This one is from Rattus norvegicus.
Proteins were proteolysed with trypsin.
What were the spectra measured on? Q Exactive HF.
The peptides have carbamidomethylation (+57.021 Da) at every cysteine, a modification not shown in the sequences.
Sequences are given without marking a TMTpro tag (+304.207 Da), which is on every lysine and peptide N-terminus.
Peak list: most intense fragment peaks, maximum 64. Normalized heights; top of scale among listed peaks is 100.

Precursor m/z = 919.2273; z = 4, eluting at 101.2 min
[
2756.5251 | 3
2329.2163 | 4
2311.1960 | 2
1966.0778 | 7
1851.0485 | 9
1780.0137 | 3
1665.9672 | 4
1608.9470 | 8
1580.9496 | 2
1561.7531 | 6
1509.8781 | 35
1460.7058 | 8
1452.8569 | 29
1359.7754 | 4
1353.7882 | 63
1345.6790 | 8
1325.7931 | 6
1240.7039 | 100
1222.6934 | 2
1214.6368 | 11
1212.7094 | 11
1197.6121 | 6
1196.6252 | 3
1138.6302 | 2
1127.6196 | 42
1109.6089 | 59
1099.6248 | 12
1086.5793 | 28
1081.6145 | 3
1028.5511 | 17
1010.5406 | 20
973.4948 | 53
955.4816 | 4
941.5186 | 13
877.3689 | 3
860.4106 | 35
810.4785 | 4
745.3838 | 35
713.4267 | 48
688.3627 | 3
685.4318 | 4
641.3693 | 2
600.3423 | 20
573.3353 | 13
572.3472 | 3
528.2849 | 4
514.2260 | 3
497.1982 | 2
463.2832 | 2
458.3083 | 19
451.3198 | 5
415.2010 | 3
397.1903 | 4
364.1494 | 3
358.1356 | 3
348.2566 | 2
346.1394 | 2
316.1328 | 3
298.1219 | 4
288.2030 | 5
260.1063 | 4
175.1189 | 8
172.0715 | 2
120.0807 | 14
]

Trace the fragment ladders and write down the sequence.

The precursor has m/z 919.2273 and charge 4+, which gives a neutral mass of 3672.880 Da.

We read the y series from the C-terminus, starting from water plus a proton (19.018):
y1 175.1189: +156.1011 = R
y2 288.2030: +113.0841 = L/I
y4 458.3083: +170.1053 = tentatively A + V, or G + L/I, order unknown
y5 573.3353: +115.0270 = D
y6 688.3627: +115.0274 = D
y7 745.3838: +57.0211 = G
y8 860.4106: +115.0268 = D
y9 973.4948: +113.0842 = L/I
y10 1086.5793: +113.0845 = L/I
y11 1214.6368: +128.0575 = Q
y12 1345.6790: +131.0422 = M
y13 1460.7058: +115.0268 = D
y14 1561.7531: +101.0473 = T
How far from the last y ion to MH+? 2112.13 = unidentified residues

The b series is read from the N-terminus and starts from a proton (1.007):
b2 463.2832: +462.2759 = tentatively A + S, or G + T, after taking off the terminal +304.21, order unknown
b3 600.3423: +137.0591 = H
b4 713.4267: +113.0844 = L/I
b5 810.4785: +97.0518 = P
b6 941.5186: +131.0401 = M
b7 1028.5511: +87.0325 = S
b8 1127.6196: +99.0685 = V
b9 1240.7039: +113.0843 = L/I
b10 1353.7882: +113.0843 = L/I
b11 1452.8569: +99.0687 = V
b12 1509.8781: +57.0212 = G
b13 1608.9470: +99.0689 = V
b14 1665.9672: +57.0202 = G
b15 1780.0137: +114.0465 = N
b16 1851.0485: +71.0348 = A
b17 1966.0778: +115.0293 = D
b? 2329.2163: +363.1385 = unidentified residues

b 1966.0778 plus y 1561.7531 differs from the neutral mass plus two protons by 147.06 = F

What the steps support is {462.2759}HLPMSVLLVGVGNADFTDMQLLDGDD{170.1053}LR; they leave the rest open. Mass does not tell L from I, so L stands for either.

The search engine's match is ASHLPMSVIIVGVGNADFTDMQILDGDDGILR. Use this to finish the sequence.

462.2759: (tmtpro)-AS, 462.276 by calculation
170.1053: GI, 170.106 by calculation
The peptide's calculated mass is 3672.882 Da.

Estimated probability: 0.99
Matched peaks: y1 = 175.1189, y2 = 288.2030, y4 = 458.3083, y5 = 573.3353, y6 = 688.3627, y7 = 745.3838, y8 = 860.4106, y9 = 973.4948, y10 = 1086.5793, y11 = 1214.6368, y12 = 1345.6790, y13 = 1460.7058, y14 = 1561.7531, b2 = 463.2832, b3 = 600.3423, b4 = 713.4267, b5 = 810.4785, b6 = 941.5186, b7 = 1028.5511, b8 = 1127.6196, b9 = 1240.7039, b10 = 1353.7882, b11 = 1452.8569, b12 = 1509.8781, b13 = 1608.9470, b14 = 1665.9672, b15 = 1780.0137, b16 = 1851.0485, b17 = 1966.0778, b20 = 2329.2163, y9-H2O = 955.4816, y11-H2O = 1196.6252, y11-NH3 = 1197.6121, b7-H2O = 1010.5406, b8-H2O = 1109.6089, b9-H2O = 1222.6934, b20-H2O = 2311.1960, a1 = 348.2566, a3 = 572.3472, a4 = 685.4318, a8 = 1099.6248, a9 = 1212.7094, a10 = 1325.7931, a13 = 1580.9496, internal-GN = 172.0715, internal-MQ = 260.1063, internal-PMS-H2O = 298.1219, internal-PMS = 316.1328, internal-DFT-H2O = 346.1394, internal-GNAD = 358.1356, internal-DFT = 364.1494, internal-PMSV = 415.2010, internal-PMSVI = 528.2849, internal-PMSVII = 641.3693, immonium F = 120.0807